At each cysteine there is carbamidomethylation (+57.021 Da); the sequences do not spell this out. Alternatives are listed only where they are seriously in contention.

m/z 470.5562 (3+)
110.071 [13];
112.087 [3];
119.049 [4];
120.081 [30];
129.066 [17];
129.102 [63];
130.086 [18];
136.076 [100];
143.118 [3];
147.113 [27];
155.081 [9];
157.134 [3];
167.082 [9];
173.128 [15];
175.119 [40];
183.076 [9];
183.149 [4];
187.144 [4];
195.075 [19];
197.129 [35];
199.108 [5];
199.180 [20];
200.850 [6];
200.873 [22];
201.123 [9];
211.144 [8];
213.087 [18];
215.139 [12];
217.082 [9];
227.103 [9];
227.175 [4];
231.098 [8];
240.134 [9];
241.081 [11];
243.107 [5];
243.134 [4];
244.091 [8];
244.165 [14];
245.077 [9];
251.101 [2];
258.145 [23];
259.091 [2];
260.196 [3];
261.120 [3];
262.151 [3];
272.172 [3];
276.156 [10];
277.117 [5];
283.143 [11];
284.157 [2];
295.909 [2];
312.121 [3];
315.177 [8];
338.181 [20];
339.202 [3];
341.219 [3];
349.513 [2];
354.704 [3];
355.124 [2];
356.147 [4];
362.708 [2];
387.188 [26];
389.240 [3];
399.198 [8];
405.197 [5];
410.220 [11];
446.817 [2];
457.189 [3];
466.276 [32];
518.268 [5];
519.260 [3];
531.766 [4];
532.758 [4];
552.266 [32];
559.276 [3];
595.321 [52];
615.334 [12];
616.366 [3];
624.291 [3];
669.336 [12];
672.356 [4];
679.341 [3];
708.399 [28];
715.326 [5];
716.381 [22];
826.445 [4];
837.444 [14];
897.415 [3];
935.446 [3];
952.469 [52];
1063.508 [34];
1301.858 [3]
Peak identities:
y1 +R: 175.12
y2 +Y: 338.18
y3 +K: 466.28
y4 +E: 595.32
y5 +I: 708.40
y5^2: 354.70
y6 +E: 837.44
y7 +D: 952.47
b2 +EE: 259.09
y6-H2O^2: 410.22
y7-NH3: 935.45
y8-NH3: 1063.51
y8-H2O^2: 531.77
b2-H2O: 241.08
b3-H2O: 312.12
a2: 231.10
imm(R-NH3): 112.09
imm(Y): 136.08
What it could be:
1. EEAQDEIEKYR: almost certain, 99%
Elemental formula: C59H92N16O24
Mass error: -0.2 ppm
Matched intensity: 37%
Bonds covered: 8 of 10
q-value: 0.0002
Protein: V-type proton ATPase subunit G (551961, A0A7M7R823)
Position in protein: 38-48
Organism: Apis mellifera
Stretches of unproven order: A3-Q4

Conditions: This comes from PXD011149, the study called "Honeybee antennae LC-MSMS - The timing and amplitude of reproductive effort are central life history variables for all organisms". In terms of species, the sample is from Apis mellifera. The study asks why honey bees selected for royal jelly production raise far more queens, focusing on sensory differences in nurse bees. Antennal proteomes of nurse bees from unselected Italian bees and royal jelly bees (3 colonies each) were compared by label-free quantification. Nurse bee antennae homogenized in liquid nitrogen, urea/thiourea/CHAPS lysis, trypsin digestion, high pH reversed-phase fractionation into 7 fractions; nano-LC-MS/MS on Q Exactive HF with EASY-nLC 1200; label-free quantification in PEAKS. enzyme=trypsin.